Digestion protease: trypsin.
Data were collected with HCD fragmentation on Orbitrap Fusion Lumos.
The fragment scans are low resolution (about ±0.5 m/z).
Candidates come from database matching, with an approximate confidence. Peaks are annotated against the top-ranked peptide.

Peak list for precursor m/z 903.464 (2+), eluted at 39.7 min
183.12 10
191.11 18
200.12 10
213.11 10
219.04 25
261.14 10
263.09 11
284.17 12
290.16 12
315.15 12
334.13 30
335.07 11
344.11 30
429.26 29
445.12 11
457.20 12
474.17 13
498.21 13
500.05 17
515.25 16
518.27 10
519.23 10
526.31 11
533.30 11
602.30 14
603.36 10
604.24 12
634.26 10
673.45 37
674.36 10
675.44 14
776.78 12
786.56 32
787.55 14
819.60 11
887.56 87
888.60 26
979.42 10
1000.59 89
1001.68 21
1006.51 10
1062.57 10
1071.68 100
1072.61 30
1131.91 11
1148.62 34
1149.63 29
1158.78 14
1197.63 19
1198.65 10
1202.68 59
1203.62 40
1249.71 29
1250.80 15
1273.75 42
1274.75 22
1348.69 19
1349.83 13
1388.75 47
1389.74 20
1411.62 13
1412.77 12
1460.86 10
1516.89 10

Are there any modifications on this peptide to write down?
No, there is none to report.

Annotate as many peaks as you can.
y4 = 474.17; y5 +Q = 602.30; y6 +A = 673.45; y7 +L = 786.56; y8 +T = 887.56; y9 +L = 1000.59; y10 +A = 1071.68; y11 +M = 1202.68; y12 +A = 1273.75; y13 +D = 1388.75; y14 +Q = 1516.89; b2 +AF = 219.04; b3 +A = 290.16; b5 +QD = 533.30; b6 +A = 604.24; y4-17 = 457.20; b5-18 = 515.25; a2 = 191.11; y6 iso1 = 674.36; y7 iso1 = 787.55; y8 iso1 = 888.60; y9 iso1 = 1001.68; y10 iso1 = 1072.61; y11 iso1 = 1203.62; y12 iso1 = 1274.75; y13 iso1 = 1389.74

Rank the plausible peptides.
AFAQDAMALTLAQEAVR
Estimated confidence: confident, 99%

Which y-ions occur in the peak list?
y4, y5, y6, y7, y8, y9, y10, y11, y12, y13 and y14.